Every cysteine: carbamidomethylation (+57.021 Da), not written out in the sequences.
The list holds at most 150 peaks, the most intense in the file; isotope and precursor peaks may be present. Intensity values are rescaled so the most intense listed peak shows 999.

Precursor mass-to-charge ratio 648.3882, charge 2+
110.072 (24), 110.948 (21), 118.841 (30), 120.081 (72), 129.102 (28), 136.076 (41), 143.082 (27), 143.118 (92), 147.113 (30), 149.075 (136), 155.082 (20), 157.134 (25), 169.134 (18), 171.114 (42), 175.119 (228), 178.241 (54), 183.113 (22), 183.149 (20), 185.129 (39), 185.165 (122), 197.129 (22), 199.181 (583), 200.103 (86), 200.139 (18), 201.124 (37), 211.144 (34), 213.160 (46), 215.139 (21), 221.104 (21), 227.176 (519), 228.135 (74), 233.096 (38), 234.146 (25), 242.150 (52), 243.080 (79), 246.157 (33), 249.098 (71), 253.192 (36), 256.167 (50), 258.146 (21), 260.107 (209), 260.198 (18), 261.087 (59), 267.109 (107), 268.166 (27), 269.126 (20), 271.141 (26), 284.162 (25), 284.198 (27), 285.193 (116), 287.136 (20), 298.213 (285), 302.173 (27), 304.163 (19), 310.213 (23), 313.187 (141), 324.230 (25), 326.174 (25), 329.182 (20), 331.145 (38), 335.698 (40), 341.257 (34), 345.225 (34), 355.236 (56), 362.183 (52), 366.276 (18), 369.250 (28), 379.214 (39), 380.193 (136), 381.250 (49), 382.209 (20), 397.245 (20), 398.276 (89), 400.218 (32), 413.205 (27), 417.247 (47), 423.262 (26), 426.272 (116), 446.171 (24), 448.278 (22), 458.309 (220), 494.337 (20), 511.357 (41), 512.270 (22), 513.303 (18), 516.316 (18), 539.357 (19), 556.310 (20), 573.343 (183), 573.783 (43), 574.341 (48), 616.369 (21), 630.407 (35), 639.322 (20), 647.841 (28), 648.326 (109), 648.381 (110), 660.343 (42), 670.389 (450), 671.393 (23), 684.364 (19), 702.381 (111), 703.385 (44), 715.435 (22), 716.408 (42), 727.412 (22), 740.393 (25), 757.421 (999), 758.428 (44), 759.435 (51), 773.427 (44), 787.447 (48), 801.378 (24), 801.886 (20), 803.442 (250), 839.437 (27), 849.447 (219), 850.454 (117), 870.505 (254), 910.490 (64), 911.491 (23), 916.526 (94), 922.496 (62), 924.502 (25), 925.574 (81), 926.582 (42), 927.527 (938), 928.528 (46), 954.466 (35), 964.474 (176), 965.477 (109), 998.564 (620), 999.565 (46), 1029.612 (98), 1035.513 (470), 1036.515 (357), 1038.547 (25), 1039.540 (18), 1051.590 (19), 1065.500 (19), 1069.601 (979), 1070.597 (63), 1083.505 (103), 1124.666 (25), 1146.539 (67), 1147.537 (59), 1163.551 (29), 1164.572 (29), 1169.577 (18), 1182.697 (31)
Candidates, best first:
1. LLAAGISPDLVAR [0.99]
Explained intensity: 56%; Bonds covered: 10 of 12; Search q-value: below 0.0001; Precursor neutral mass: 1294.762 Da; Stretches of unproven order: P8-D9
Ions assigned: y1 +R at 175.119, y2 +A at 246.157, y3 +V at 345.225, y4 +L at 458.309, y6 +PD at 670.389, y6++ at 335.698, y7 +S at 757.421, y7++ at 379.214, y8 +I at 870.505, y9 +G at 927.527, y10 +A at 998.564, y11 +A at 1069.601, b2 +LL at 227.176, b3 +A at 298.213, b4 +A at 369.250, b5 +G at 426.272, b6 +I at 539.357, y5-NH3 at 556.310, y7-NH3 at 740.393, y11-H2O at 1051.590, a2 at 199.181, a4 at 341.257, a5 at 398.276, a6 at 511.357, int AA at 143.082, int GI-CO at 143.118, int LA-CO at 157.134, int GI at 171.114, int IS-H2O at 183.113, int LA at 185.129, int LV-CO at 185.165, int AAG at 200.103, int IS at 201.124, int LV at 213.160, int AGI at 242.150, int LAA at 256.167, int GIS at 258.146, int LVA at 284.198, int LAAG at 313.187, int PDL at 326.174, int AGIS at 329.182, int ISPD at 413.205, y6 isotope at 671.393, y7 isotope at 758.428, y9 isotope at 928.528, y10 isotope at 999.565, y11 isotope at 1070.597
Probably co-isolated: MQADFEGVLER, 2+, precursor 647.81. Ions: b2 at 260.107, y2 at 304.163, b3 at 331.145, y3 at 417.247, b4 at 446.171, y4 at 516.316, y6 at 702.381, y7 at 849.447, y8 at 964.474, y9 at 1035.513

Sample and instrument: The origin of the sample is Moorella thermoacetica ATCC 39073. Sample details: strain: ATCC 39073. Protein cleavage by trypsin. Fragmentation was carried out by HCD, with Orbitrap Fusion Lumos as the instrument.